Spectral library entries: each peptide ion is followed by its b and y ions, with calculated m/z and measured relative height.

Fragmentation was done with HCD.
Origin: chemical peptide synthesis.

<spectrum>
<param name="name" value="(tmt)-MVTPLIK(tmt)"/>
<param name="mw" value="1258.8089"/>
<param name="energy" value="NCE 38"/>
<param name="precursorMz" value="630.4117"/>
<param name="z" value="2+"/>
<m_z>899.61 884.55 800.54 771.46 699.50 658.38 602.44 561.33 489.36 460.28 376.28 361.21 350.25</m_z>
<intensity>18 12 31 19 100 1 9 77 33 75 79 98 2</intensity>
<ion>"y6" "b6" "y5" "b5" "y4" "b4" "y3" "b3" "y2" "b2" "y1" "b1" "y4^2"</ion>
</spectrum>

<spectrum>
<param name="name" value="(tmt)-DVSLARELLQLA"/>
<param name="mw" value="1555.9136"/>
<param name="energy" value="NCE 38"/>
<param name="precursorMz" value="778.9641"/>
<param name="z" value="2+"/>
<m_z>1354.79 1226.73 1212.73 1113.65 1026.63 913.55 842.51 734.44 715.42 677.90 644.38 613.87 557.33 531.30 513.82 500.78 444.27 436.26 345.20 331.20 203.14</m_z>
<intensity>6 10 49 29 6 8 6 22 27 100 37 33 24 22 2 24 20 22 71 2 10</intensity>
<ion>"b10" "b9" "y11" "b8" "y9" "y8" "y7" "b11^2" "b5" "b10^2" "b4" "b9^2" "y10^2" "b3" "y9^2" "b7^2" "b2" "b6^2" "b1" "y3" "y2"</ion>
</spectrum>

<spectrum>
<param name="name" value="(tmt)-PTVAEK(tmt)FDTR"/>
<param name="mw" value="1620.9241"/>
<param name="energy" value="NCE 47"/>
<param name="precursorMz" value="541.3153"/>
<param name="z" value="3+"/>
<m_z>1095.60 727.42 673.89 598.38 542.84 527.34 428.27 391.19 276.17 175.12</m_z>
<intensity>1 5 4 6 4 8 13 1 100 22</intensity>
<ion>"y7" "b5" "b8^2" "b4" "b6^2" "b3" "b2" "y3" "y2" "y1"</ion>
</spectrum>

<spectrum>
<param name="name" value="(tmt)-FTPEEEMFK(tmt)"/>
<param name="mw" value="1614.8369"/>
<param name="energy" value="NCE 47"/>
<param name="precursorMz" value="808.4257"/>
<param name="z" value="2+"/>
<m_z>1138.57 962.47 912.47 833.42 783.43 704.38 654.38 523.34 478.29 377.24 376.28</m_z>
<intensity>3 6 3 8 5 8 11 22 36 100 48</intensity>
<ion>"y7" "b6" "y5" "b5" "y4" "b4" "y3" "y2" "b2" "b1" "y1"</ion>
</spectrum>

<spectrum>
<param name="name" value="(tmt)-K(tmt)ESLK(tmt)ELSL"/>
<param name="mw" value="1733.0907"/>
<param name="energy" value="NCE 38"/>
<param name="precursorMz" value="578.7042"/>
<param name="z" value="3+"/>
<m_z>1147.68 1018.63 931.60 916.59 818.52 803.50 802.01 758.49 716.47 701.95 637.43 458.80 402.26 358.74 294.22 219.13 132.10</m_z>
<intensity>15 19 8 4 27 15 8 19 12 42 19 27 54 100 35 38 15</intensity>
<ion>"y8" "y7" "y6" "b4" "y5" "b3" "b8^2" "b7^2" "b2" "b6^2" "b5^2" "b4^2" "b3^2" "b2^2" "b1^2" "y2" "y1"</ion>
</spectrum>

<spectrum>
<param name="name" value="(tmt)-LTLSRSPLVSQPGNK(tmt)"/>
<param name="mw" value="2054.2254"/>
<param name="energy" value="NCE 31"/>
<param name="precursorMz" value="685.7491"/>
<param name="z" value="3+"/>
<m_z>1411.85 1283.79 1255.72 1196.76 1168.69 958.55 859.48 857.00 840.49 806.47 800.52 783.46 772.45 754.95 749.93 706.43 644.39 642.40 598.88 557.39 549.35 547.34 490.32 444.28 400.76 376.28 343.25 322.70</m_z>
<intensity>12 5 5 5 7 5 17 31 7 5 2 5 5 2 5 76 100 14 17 2 10 10 5 12 12 10 12 36</intensity>
<ion>"b11" "b10" "y10" "b9" "y9" "y7" "y6" "y14^2" "b14^2" "y13^2" "b5" "b13^2" "y5" "b12^2" "y12^2" "b11^2" "y4" "b10^2" "b9^2" "b3" "b8^2" "y3" "y2" "b6^2" "b5^2" "y1" "b1" "y4^2"</ion>
</spectrum>

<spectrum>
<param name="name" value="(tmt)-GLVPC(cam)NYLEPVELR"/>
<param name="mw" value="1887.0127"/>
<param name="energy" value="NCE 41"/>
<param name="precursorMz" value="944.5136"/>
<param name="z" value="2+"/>
<m_z>1488.75 1389.68 1292.63 1275.66 1146.62 1132.60 1033.53 1018.56 870.47 855.49 756.43 742.41 613.37 499.34 417.25 400.28 288.20 287.19 175.12</m_z>
<intensity>3 22 3 3 2 4 5 4 10 5 3 4 43 53 3 100 34 52 26</intensity>
<ion>"y12" "y11" "y10" "b9" "b8" "y9" "b7" "y8" "b6" "y7" "b5" "y6" "y5" "b3" "y3" "b2" "y2" "b1" "y1"</ion>
</spectrum>

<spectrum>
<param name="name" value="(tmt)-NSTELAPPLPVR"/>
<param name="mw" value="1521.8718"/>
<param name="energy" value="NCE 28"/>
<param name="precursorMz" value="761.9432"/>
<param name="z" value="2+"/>
<m_z>1348.77 1179.67 1152.65 1092.64 991.59 942.51 862.55 845.46 774.42 749.47 678.43 661.34 581.38 532.29 431.25 371.24 344.21 274.19 175.12</m_z>
<intensity>4 13 11 9 7 2 25 100 43 27 80 30 6 11 17 17 27 1 36</intensity>
<ion>"b11" "y11" "b9" "y10" "y9" "b7" "y8" "b6" "b5" "y7" "y6" "b4" "y5" "b3" "b2" "y3" "b1" "y2" "y1"</ion>
</spectrum>

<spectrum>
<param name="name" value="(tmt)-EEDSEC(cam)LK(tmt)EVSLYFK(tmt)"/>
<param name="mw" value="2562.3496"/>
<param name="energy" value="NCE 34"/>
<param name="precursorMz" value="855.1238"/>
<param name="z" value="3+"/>
<m_z>1114.63 1103.08 1094.55 1038.56 1021.01 985.59 981.04 939.48 886.52 882.94 873.01 839.42 819.36 799.49 792.99 789.89 736.45 725.37 686.41 603.28 523.34 488.26 376.28 359.21</m_z>
<intensity>17 8 8 17 25 25 58 42 50 58 25 58 17 25 17 100 25 42 58 67 50 17 83 25</intensity>
<ion>"y7" "y14^2" "b14^2" "y13^2" "b13^2" "y6" "y12^2" "b12^2" "y5" "b11^2" "y10^2" "b10^2" "b5" "y4" "y9^2" "b9^2" "y8^2" "b8^2" "y3" "b3" "y2" "b2" "y1" "b1"</ion>
</spectrum>

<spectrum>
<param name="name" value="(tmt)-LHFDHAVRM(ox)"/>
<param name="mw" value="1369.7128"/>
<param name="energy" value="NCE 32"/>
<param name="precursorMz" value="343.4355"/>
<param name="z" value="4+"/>
<m_z>742.41 629.32 627.38 514.74 492.26 480.31 475.76 446.21 440.24 421.22 371.71 343.25 322.15 315.16 314.19 293.83 240.66 166.05</m_z>
<intensity>47 2 9 1 16 48 10 1 37 21 36 100 15 8 3 9 18 1</intensity>
<ion>"b4" "y5" "b3" "y8^2" "y4" "b2" "b6^2" "y7^2" "b5^2" "y3" "b4^2" "b1" "y2" "y5^2" "b3^2" "b5^3" "b2^2" "y1"</ion>
</spectrum>